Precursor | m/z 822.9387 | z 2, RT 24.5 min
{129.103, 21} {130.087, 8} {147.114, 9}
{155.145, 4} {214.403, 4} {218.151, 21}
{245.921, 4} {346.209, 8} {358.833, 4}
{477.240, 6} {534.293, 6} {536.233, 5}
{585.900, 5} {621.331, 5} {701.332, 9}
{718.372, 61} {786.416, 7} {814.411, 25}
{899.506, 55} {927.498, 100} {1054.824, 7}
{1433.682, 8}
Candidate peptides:
* GGRTASGNIIPSSTGAAK, probability 0.90
Chemical formula: C67H117N23O25 | Precursor mass error: +2.3 ppm | Intensity explained: 86% | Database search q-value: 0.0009 | Observed mass: 1643.863 Da | Residues the ladder does not order: G1-N8, S13-T14, G15-A16
What each peak is:
{129.103, 21}[y1-18] {130.087, 8}[y1-17] {147.114, 9}[y1]
{155.145, 4}[?] {214.403, 4}[?] {218.151, 21}[y2]
{245.921, 4}[?] {346.209, 8}[y4] {358.833, 4}[?]
{477.240, 6}[?] {534.293, 6}[y6] {536.233, 5}[?]
{585.900, 5}[?] {621.331, 5}[y7] {701.332, 9}[b8]
{718.372, 61}[y8] {786.416, 7}[?] {814.411, 25}[b9]
{899.506, 55}[a10] {927.498, 100}[b10] {1054.824, 7}[?]
{1433.682, 8}[?]

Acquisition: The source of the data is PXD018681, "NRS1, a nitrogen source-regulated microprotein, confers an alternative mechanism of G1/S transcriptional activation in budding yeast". Taxonomy: Saccharomyces cerevisiae. Sample details: strain: S288C (BY4741); material: cells; extract: anti-MYC immunoprecipitate. Protease: trypsin. Instrument for these spectra: Q Exactive HF.